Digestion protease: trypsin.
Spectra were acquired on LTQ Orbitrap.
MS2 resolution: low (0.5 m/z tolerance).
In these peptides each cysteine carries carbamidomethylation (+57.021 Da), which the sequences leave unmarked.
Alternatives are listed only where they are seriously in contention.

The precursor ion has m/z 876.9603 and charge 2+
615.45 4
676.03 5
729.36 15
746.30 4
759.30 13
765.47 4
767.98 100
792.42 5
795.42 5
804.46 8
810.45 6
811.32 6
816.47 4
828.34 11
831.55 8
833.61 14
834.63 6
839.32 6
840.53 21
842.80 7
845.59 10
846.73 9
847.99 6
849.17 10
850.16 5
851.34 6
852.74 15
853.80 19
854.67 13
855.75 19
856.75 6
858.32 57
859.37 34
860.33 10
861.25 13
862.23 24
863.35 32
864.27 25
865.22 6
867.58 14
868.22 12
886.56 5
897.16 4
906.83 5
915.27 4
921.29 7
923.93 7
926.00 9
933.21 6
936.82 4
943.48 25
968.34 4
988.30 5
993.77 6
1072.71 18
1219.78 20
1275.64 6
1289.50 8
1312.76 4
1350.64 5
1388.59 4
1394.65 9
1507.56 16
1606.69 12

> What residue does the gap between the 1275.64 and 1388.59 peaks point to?
A difference of 112.95 is observed; it matches leucine or isoleucine (L/I), residue mass 113.08.

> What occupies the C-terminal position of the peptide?
Lysine [K].

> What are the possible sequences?
1. MSPSMFETINHLIVK[+6.0201] | 99%

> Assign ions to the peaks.
y5	615.45
y11^2	676.03
y6	729.36
y13^2	767.98
b7	810.45
precursor-H2O^2	868.22
y8	943.48
y9	1072.71
y10	1219.78
b11	1275.64
y11	1350.64
b12	1388.59

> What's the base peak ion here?
Ion y13^2 is the peak at m/z 767.98: the last 13 residues (PSMFETINHLIVK), charge 2+.